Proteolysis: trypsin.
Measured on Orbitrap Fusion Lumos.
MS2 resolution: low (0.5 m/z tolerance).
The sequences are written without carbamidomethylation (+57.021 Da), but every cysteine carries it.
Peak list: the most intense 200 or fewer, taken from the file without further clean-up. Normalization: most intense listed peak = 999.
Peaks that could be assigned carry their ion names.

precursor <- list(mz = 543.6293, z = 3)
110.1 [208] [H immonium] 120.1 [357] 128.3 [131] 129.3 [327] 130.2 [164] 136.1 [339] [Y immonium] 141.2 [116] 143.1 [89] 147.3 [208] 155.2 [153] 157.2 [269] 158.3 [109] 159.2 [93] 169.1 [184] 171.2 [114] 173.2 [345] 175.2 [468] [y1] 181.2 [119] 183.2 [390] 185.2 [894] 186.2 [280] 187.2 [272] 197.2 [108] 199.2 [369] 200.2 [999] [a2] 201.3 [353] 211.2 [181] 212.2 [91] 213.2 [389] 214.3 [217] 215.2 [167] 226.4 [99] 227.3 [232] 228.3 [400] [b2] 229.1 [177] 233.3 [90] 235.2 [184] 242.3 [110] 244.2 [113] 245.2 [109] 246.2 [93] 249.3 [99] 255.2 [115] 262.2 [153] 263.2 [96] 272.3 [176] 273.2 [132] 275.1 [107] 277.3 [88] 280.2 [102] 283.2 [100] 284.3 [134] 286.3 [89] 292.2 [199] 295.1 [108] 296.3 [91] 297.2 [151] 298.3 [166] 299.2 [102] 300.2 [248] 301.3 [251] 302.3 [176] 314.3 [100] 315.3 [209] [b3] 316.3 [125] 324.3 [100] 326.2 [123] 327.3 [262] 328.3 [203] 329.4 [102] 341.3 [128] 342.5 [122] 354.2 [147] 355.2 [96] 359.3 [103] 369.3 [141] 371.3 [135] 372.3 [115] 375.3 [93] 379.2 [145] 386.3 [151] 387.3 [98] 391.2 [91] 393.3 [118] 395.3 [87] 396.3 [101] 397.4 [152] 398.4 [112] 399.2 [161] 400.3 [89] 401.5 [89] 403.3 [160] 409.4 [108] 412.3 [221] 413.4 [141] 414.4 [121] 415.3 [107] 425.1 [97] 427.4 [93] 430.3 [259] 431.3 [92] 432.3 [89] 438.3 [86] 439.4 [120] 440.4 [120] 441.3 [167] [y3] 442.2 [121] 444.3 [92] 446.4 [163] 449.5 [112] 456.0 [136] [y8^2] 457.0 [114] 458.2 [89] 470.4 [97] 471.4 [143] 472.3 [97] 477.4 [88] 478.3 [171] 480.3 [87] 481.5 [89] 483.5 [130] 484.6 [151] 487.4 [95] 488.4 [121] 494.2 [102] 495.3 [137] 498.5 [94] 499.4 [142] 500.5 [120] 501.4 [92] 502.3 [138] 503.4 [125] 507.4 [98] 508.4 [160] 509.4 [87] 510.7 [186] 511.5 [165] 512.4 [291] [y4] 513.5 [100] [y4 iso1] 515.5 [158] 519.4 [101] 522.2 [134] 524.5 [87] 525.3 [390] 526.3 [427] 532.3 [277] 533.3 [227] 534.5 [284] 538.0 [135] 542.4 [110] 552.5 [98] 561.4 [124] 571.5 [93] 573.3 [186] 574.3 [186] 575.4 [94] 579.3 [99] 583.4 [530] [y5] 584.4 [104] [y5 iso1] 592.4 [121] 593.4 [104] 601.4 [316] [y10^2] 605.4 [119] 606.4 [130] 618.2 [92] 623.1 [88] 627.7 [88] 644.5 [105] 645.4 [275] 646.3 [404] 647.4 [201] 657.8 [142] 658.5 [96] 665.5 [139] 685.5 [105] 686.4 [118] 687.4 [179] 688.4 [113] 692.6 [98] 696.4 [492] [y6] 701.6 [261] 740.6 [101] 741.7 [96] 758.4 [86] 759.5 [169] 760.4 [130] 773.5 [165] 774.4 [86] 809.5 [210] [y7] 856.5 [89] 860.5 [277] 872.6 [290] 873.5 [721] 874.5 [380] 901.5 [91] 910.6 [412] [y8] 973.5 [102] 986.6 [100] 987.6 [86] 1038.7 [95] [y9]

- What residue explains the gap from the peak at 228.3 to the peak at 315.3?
  Spacing 87.0 -> serine (S), residue mass 87.0.

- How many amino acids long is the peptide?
  Length: 14 residues.

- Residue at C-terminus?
  Arginine, R.

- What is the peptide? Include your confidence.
  NLSIYQTLLAAHER (prob. 99%)

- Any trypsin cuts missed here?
  Count: 0.